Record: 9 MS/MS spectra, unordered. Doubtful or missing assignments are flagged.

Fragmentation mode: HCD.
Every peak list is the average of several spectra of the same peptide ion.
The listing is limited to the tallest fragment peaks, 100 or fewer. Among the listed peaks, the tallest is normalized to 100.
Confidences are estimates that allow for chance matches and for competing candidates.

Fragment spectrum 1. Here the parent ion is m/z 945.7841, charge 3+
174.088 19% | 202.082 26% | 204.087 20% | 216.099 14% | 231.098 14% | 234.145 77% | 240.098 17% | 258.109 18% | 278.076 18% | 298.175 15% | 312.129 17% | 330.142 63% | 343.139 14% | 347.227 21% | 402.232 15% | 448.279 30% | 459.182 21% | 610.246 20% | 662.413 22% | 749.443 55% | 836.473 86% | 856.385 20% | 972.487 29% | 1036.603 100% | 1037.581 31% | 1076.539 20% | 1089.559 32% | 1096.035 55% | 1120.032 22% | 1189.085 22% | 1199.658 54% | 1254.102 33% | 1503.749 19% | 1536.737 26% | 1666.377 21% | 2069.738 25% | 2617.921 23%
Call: NSQESVTEQDSKDSTYSLSSTLTLSK, 0.90
Interpreted peaks:
  234.145 y2
  347.227 y3
  448.279 y4
  662.413 y6
  749.443 y7
  836.473 y8
  1036.603 y10
  1199.658 y11
  1096.035 y20²⁺
  1189.085 y22²⁺
  202.082 b2
  330.142 b3
  459.182 b4
  972.487 y18-NH3²⁺
  312.129 b3-H2O
  174.088 a2
  216.099 internal-SQ
  231.098 internal-TE
  240.098 internal-QE-H2O
  258.109 internal-QE

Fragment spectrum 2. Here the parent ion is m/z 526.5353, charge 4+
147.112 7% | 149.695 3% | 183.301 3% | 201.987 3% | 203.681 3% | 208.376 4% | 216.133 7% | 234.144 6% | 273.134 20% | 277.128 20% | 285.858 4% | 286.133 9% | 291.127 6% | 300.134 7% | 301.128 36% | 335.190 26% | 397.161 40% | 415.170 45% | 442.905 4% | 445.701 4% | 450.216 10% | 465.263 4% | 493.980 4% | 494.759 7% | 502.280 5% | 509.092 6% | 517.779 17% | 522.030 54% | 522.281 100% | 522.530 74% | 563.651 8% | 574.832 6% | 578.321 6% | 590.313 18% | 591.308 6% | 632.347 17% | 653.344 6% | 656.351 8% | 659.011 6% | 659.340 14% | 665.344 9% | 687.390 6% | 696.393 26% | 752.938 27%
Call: HYNPSLKDRLTISKDTSK, 0.99
Interpreted peaks:
  147.112 y1
  234.144 y2
  335.190 y3
  450.216 y4
  665.344 y6
  574.832 y10²⁺
  632.347 y11²⁺
  696.393 y12²⁺
  752.938 y13²⁺
  563.651 y15³⁺
  301.128 b2
  415.170 b3
  300.134 b5²⁺
  590.313 b15³⁺
  216.133 y2-H2O
  687.390 y12-H2O²⁺
  397.161 b3-H2O
  291.127 b5-H2O²⁺
  273.134 a2
  522.030 precursor-H2O⁴⁺
  522.281 precursor-NH3⁴⁺
  522.530 precursor-NH3⁴⁺+i

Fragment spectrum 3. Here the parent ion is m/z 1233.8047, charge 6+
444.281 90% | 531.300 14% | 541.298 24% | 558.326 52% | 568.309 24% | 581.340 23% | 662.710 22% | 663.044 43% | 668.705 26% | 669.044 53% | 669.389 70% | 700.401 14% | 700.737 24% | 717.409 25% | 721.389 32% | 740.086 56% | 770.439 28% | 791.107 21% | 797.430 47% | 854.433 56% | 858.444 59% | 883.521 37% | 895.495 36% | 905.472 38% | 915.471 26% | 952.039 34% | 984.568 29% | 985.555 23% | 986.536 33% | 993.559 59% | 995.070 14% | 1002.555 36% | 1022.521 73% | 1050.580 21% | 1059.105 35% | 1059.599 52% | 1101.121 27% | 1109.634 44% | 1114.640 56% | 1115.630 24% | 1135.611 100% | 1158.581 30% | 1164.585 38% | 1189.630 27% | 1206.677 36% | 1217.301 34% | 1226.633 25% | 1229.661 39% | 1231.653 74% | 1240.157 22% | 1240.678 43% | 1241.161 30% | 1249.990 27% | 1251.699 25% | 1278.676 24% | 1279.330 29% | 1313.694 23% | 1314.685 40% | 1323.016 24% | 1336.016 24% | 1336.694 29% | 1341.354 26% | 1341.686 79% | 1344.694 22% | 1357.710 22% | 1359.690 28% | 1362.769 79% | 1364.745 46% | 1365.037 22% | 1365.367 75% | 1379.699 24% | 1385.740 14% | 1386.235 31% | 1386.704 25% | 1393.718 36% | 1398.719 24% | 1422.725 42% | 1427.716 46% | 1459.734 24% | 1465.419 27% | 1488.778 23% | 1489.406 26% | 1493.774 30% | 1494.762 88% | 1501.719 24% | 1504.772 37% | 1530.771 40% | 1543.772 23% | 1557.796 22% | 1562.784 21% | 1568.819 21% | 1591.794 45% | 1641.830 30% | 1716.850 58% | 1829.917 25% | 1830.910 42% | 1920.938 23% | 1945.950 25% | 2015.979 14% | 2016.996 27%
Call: Q(-17.03)VTLRESGPALVKPTQTLTLTC(+57.02)TFSGFSLSTAGMSVGWIRQPPGKALEWLADIWWDDKKHYNPSLK, 0.99
Interpreted peaks:
  444.281 y4
  558.326 y5
  721.389 y6
  858.444 y7
  986.536 y8
  1114.640 y9
  1229.661 y10
  1344.694 y11
  1530.771 y12
  1716.850 y13
  1829.917 y14
  915.471 y14²⁺
  2015.979 y16
  1314.685 y21²⁺
  1278.676 y32³⁺
  1341.354 y34³⁺
  1365.037 y35³⁺
  1398.719 y36³⁺
  1427.716 y37³⁺
  1465.419 y38³⁺
  581.340 b5
  797.430 b7
  854.433 b8
  1022.521 b10
  1135.611 b11
  568.309 b11²⁺
  1362.769 b13
  895.495 b17²⁺
  952.039 b18²⁺
  1002.555 b19²⁺
  668.705 b19³⁺
  1059.105 b20²⁺
  1109.634 b21²⁺
  740.086 b21³⁺
  1189.630 b22²⁺
  1240.157 b23²⁺
  1313.694 b24²⁺
  1385.740 b26²⁺
  541.298 y5-NH3
  993.559 b19-H2O²⁺
  1050.580 b20-NH3²⁺
  1101.121 b21-NH3²⁺
  1231.653 b23-NH3²⁺
  1493.774 b28-H2O²⁺
  669.044 b19³⁺+i
  669.389 b19³⁺+2i
  1059.599 b20²⁺+i
  1115.630 y9+i
  1240.678 b23²⁺+i
  1241.161 b23²⁺+2i
  1341.686 y34³⁺+i
  1365.367 y35³⁺+i
  1386.235 b26²⁺+i
  1830.910 y14+i
  2016.996 y16+i

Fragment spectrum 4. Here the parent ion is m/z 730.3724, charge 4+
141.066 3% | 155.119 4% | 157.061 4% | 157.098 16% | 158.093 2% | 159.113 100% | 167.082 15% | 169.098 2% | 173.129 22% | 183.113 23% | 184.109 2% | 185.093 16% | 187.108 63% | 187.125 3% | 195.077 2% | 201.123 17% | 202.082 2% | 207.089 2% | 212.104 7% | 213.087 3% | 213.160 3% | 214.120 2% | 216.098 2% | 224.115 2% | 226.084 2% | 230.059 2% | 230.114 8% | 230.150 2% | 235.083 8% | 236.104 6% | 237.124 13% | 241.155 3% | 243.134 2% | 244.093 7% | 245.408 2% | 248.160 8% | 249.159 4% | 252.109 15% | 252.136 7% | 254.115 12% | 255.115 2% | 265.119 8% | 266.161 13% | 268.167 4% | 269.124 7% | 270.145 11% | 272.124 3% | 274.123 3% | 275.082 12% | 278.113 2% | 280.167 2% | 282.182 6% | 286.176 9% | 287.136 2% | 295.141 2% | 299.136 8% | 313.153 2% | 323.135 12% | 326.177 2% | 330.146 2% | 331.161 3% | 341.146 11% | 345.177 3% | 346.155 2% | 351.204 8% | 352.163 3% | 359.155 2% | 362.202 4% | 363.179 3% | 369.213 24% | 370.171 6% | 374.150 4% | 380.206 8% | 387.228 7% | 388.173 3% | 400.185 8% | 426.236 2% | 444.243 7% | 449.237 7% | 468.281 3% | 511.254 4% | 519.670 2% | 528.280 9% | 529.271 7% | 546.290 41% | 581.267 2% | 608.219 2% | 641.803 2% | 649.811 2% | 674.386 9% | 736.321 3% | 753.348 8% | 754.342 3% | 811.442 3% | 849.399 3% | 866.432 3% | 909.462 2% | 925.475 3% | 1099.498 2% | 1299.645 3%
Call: SVVTVPSSSLGTQTYIC(+57.02)NVNHKPSNTK, 0.90
Interpreted peaks:
  248.160 y2
  362.202 y3
  449.237 y4
  546.290 y5
  674.386 y6
  811.442 y7
  925.475 y8
  380.206 y10³⁺
  649.811 y11²⁺
  187.108 b2
  286.176 b3
  387.228 b4
  230.150 y2-H2O
  345.177 y3-NH3
  528.280 y5-H2O
  529.271 y5-NH3
  169.098 b2-H2O
  268.167 b3-H2O
  369.213 b4-H2O
  468.281 b5-H2O
  159.113 a2
  157.098 internal-PS-CO
  167.082 internal-PS-H2O
  173.129 internal-VT-CO
  183.113 internal-VT-H2O
  185.093 internal-PS
  201.123 internal-VT
  202.082 internal-SN
  212.104 internal-TQ-H2O
  214.120 internal-NV
  216.098 internal-NT
  224.115 internal-NH-CO
  230.114 internal-TQ
  237.124 internal-TY-CO
  252.109 internal-NH
  254.115 internal-PSS-H2O
  265.119 internal-TY
  266.161 internal-HK
  269.124 internal-GTQ-H2O
  272.124 internal-PSS
  274.123 internal-IC(+57.02)
  275.082 internal-C(+57.02)N
  287.136 internal-GTQ
  299.136 internal-PSN
  313.153 internal-TQT-H2O
  331.161 internal-TQT
  359.155 internal-PSSS
  374.150 internal-C(+57.02)NV
  400.185 internal-PSNT
  255.115 internal-PSS-H2O+i

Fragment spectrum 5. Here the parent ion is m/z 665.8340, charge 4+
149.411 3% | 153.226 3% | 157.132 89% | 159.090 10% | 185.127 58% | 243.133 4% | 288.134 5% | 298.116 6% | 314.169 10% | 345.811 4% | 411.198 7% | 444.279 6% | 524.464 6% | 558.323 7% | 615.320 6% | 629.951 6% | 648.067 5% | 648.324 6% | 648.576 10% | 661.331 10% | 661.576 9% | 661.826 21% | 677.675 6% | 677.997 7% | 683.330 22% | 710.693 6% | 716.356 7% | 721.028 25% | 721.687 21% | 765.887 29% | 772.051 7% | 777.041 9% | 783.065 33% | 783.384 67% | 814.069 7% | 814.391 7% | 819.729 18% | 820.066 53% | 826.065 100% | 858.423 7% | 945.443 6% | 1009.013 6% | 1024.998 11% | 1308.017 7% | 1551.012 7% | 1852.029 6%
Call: ALEW(+15.99)LADIWWDDKK(+15.99)HYNPSLK, 0.35 or ALEWLADIW(+15.99)WDDKK(+15.99)HYNPSLK, 0.25 or ALEWLADIWW(+15.99)DDKK(+15.99)HYNPSLK, 0.25 or none of these, 0.15
Too few site-determining ions to place the modification firmly.
Interpreted peaks, assuming the first:
  444.279 y4
  558.323 y5
  677.997 y16³⁺
  826.065 y19³⁺
  648.067 y20⁴⁺
  185.127 b2
  314.169 b3
  157.132 a2
  661.331 precursor-H2O⁴⁺
  661.576 precursor-NH3⁴⁺
  243.133 internal-LE
  159.090 imm. W
  648.324 y20⁴⁺+i
  648.576 y20⁴⁺+2i
  661.826 precursor-NH3⁴⁺+i

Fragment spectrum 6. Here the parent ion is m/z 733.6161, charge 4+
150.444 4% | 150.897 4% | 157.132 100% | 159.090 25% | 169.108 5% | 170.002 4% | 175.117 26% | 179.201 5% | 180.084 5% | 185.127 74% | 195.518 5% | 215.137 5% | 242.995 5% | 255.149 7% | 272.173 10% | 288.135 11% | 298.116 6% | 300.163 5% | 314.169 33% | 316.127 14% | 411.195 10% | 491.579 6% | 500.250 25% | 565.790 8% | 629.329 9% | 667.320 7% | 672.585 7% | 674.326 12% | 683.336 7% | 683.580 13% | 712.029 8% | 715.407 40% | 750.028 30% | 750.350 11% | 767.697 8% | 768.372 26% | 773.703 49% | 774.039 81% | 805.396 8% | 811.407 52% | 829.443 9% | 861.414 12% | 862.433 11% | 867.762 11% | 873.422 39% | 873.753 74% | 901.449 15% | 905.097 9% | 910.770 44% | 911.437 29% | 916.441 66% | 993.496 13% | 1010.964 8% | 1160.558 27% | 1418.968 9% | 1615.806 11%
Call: ALEWLADIWW(+15.99)DDK(+15.99)KHYNPSLKDR, 0.35 or ALEWLADIW(+15.99)WDDK(+15.99)KHYNPSLKDR, 0.35 or ALEWLADIWWDDK(+15.99)KH(+15.99)YNPSLKDR, 0.10 or ALEW(+15.99)LADIWWDDK(+15.99)KHYNPSLKDR, 0.05
Too few site-determining ions to place the modification firmly.
Interpreted peaks, assuming the first:
  175.117 y1
  715.407 y6
  829.443 y7
  629.329 y10²⁺
  750.028 y17³⁺
  773.703 y18³⁺
  811.407 y19³⁺
  873.422 y20³⁺
  916.441 y21³⁺
  185.127 b2
  314.169 b3
  500.250 b4
  157.132 a2
  272.173 internal-WL-CO
  288.135 internal-EW-CO
  298.116 internal-EW-H2O
  300.163 internal-WL
  316.127 internal-EW
  159.090 imm. W
  750.350 y17³⁺+i
  774.039 y18³⁺+i
  873.753 y20³⁺+i

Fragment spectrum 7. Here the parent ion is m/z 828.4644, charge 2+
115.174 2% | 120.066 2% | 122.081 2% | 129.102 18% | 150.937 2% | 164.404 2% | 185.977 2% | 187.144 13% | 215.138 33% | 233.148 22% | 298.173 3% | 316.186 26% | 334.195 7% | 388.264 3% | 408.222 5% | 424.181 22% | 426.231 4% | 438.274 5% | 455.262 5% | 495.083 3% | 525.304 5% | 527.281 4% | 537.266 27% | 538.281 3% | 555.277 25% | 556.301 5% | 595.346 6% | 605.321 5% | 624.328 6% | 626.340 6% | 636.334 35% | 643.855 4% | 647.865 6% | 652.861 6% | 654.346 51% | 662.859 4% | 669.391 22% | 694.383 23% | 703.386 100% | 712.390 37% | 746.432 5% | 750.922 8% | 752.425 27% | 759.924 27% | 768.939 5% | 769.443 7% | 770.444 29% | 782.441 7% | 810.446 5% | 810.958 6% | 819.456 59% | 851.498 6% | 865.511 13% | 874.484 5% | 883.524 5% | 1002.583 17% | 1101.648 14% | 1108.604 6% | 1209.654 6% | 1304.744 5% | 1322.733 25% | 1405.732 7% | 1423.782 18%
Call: ESGPALVKPTQTLTLT, 0.99
Interpreted peaks:
  120.066 y1
  233.148 y2
  334.195 y3
  874.484 y8
  1002.583 y9
  1101.648 y10
  555.277 b6
  654.346 b7
  782.441 b8
  1108.604 b11
  1209.654 b12
  605.321 b12²⁺
  1322.733 b13
  1423.782 b14
  712.390 b14²⁺
  768.939 b15²⁺
  215.138 y2-H2O
  316.186 y3-H2O
  424.181 b5-H2O
  537.266 b6-H2O
  636.334 b7-H2O
  1304.744 b13-H2O
  652.861 b13-H2O²⁺
  703.386 b14-H2O²⁺
  759.924 b15-H2O²⁺
  527.281 a6
  819.456 precursor-H2O²⁺
  455.262 internal-KPTQ
  769.443 b15²⁺+i

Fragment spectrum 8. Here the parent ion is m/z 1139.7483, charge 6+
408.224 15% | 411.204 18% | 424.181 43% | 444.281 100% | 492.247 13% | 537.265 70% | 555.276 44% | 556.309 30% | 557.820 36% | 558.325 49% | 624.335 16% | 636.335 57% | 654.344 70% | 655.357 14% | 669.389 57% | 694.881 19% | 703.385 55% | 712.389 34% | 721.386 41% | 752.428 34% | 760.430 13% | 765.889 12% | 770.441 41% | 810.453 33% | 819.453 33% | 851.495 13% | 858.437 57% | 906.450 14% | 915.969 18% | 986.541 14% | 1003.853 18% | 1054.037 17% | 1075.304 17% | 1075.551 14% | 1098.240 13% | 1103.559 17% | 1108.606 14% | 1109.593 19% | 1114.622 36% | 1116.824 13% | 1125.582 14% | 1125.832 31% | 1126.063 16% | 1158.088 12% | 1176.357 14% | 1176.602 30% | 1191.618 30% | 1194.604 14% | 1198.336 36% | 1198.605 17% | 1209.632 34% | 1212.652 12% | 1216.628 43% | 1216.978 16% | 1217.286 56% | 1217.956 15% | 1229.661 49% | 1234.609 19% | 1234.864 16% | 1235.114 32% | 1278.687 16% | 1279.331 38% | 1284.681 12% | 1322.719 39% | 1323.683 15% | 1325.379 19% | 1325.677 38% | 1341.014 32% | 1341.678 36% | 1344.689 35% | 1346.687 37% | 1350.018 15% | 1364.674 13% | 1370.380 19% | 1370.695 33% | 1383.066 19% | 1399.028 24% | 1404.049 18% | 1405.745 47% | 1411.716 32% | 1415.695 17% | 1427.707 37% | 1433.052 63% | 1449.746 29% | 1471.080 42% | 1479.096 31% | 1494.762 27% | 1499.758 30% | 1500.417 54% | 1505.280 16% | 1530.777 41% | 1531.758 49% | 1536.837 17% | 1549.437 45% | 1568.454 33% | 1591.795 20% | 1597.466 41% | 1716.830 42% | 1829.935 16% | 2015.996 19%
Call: ESGPALVKPTQTLTLTC(+57.02)TFSGFSLSTAGM(+15.99)SVGWIRQPPGKALEWLADIWWDDKKHYNPSLK, 0.65 or ESGPALVKPTQTLTLTC(+57.02)TFSGFSLSTAGMSVGW(+15.99)IRQPPGKALEWLADIWWDDKKHYNPSLK, 0.20 or ESGPALVKPTQTLTLTC(+57.02)TFSGFSLSTAGMSVGWIRQP(+15.99)PGKALEWLADIWWDDKKHYNPSLK, 0.05 or ESGPALVKPTQTLTLTC(+57.02)TFSGFSLSTAGMSVGWIRQPP(+15.99)GKALEWLADIWWDDKKHYNPSLK, 0.05
Too few site-determining ions to place the modification firmly.
Interpreted peaks, assuming the first:
  444.281 y4
  558.325 y5
  721.386 y6
  858.437 y7
  986.541 y8
  1114.622 y9
  557.820 y9²⁺
  1229.661 y10
  1344.689 y11
  1530.777 y12
  765.889 y12²⁺
  1716.830 y13
  1829.935 y14
  2015.996 y16
  1158.088 y18²⁺
  1216.628 y30³⁺
  1278.687 y32³⁺
  1346.687 y34³⁺
  1370.380 y35³⁺
  1404.049 y36³⁺
  1433.052 y37³⁺
  1499.758 y39³⁺
  555.276 b6
  654.344 b7
  1108.606 b11
  1209.632 b12
  1322.719 b13
  712.389 b14²⁺
  1536.837 b15
  819.453 b16²⁺
  1341.014 b38³⁺
  703.385 y6-H2O
  906.450 y14-H2O²⁺
  424.181 b5-H2O
  537.265 b6-H2O
  636.335 b7-H2O
  1191.618 b12-H2O
  1405.745 b14-H2O
  760.430 b15-NH3²⁺
  810.453 b16-H2O²⁺
  655.357 b7+i
  1216.978 y30³⁺+i
  1370.695 y35³⁺+i
  1531.758 y12+i

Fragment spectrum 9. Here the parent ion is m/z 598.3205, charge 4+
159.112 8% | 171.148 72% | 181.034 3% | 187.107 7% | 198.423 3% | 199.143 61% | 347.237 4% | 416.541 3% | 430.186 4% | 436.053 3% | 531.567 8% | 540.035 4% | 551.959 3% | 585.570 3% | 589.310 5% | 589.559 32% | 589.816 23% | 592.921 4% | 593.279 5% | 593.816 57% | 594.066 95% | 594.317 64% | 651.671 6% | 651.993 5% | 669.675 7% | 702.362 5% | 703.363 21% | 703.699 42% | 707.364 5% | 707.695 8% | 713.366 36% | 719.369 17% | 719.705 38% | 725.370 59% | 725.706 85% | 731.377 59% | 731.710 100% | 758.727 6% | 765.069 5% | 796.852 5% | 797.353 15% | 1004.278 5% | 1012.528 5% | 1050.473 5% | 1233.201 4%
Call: VVSVLTVLHQDWLNGKEYK(+162.05), 0.60 or none of these, 0.40
Interpreted peaks:
  702.362 y16³⁺
  731.377 y17³⁺
  199.143 b2
  171.148 a2
  593.816 precursor-H2O⁴⁺
  594.066 precursor-NH3⁴⁺
  594.317 precursor-NH3⁴⁺+i
  731.710 y17³⁺+i